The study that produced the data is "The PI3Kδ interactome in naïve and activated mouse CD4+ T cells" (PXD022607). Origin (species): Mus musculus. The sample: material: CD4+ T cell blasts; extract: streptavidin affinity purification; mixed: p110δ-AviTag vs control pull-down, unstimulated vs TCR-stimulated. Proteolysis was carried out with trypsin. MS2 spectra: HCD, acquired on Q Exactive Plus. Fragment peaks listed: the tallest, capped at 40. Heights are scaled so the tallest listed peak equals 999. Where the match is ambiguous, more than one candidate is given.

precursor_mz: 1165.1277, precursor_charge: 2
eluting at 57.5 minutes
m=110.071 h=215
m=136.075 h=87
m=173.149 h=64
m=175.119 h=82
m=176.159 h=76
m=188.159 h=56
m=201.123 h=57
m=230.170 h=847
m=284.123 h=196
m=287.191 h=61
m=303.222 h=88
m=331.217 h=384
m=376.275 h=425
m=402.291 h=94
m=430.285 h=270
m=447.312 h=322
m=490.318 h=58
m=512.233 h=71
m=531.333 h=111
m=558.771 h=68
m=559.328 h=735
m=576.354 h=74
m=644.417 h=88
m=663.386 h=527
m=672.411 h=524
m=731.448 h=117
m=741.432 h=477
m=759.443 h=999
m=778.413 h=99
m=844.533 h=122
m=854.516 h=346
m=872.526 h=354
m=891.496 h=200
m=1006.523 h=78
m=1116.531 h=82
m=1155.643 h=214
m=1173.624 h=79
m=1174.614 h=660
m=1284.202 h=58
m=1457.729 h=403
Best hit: [+229.1629]-TVELSIPADPAN[+0.9840]LDSEAK[+229.1629]
Reliability: 0.98
Mods: a TMT 6/10/11-plex tag on the N-terminus, deamidation on N12 and a TMT 6/10/11-plex tag on K18; Molecular formula: C96[13C]8H171N21[15N]2O36; Mass error: -2.5 ppm; Matched intensity: 90%; Backbone bonds with an ion: 14 of 17; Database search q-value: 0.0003; From protein: Acetyl-CoA carboxylase 1 (Acaca, Q5SWU9); Location: 1991-2008; Species: Mus musculus; Residues the ladder does not order: P7-D9, P10-A11
Explained peaks: internal LS = 201.123, whole tag = 230.170, internal PAD = 284.123, a1 = 303.222, b1 = 331.217, y1 = 376.275, a2 = 402.291, b2 = 430.285, y2 = 447.312, internal PAN[+0.9840]LD = 512.233, a3 = 531.333, b3 = 559.328, y3 = 576.354, a4 = 644.417, y4 = 663.386, b4 = 672.411, a5 = 731.448, b5-H2O = 741.432, b5 = 759.443, y5 = 778.413, a6 = 844.533, b6-H2O = 854.516, b6 = 872.526, y6 = 891.496, y7 = 1006.523, b9 = 1155.643, y9 = 1174.614, y12 = 1457.729